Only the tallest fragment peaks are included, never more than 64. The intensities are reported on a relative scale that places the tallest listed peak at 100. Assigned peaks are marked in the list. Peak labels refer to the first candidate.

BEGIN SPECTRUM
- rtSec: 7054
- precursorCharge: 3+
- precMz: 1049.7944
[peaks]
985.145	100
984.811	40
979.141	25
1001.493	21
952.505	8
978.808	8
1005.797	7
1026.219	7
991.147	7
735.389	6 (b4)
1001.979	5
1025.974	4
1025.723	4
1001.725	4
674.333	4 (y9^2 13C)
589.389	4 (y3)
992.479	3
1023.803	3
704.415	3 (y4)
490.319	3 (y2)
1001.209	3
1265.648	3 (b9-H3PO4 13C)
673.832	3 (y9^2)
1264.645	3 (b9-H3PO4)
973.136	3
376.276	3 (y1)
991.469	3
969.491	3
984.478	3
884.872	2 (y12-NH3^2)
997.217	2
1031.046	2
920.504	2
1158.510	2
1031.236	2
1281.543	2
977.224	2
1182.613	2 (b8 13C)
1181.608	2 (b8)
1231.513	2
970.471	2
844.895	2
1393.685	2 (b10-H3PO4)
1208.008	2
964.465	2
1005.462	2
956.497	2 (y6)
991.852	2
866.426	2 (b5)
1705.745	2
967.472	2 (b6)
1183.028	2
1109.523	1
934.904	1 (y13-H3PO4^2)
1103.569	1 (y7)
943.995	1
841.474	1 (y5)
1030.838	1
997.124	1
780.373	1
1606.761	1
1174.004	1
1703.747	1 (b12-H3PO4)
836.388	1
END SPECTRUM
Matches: {"[TMT6plex]-LNYDMTTIT[Phospho]EET[Phospho]NEFDHDVNK[TMT6plex]": "85%"}
PTMs: a TMT 6/10/11-plex tag on the N-terminus, phosphorylation on T9, phosphorylation on T12 and a TMT 6/10/11-plex tag on K21 | Chemical formula: C123[13C]8H203N29[15N]2O52P2S | Calculated mass: 3146.3598 Da | Bonds covered: 12 of 20 | Precursor neutral mass: 3146.361 Da | Residues whose order the peaks leave open: L1-D4, T7-I8, T9-T12, N13-E14

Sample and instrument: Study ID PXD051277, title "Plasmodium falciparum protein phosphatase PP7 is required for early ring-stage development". The sample under study is from Plasmodium falciparum 3D7. Sample details: strain: 3D7 DiCre PP7-HA:loxP; material: schizonts (saponin-lysed parasite pellet); medium: RPMI 1640 with Albumax II in human erythrocytes; extract: SMOAC phosphopeptide enrichment, basic reversed-phase fractionation; tmt channels: vehicle (DMSO) vs rapamycin-induced PP7 disruption, 5 each; fraction: fraction 4. For digestion, trypsin was used. Acquired on Orbitrap Eclipse with CID.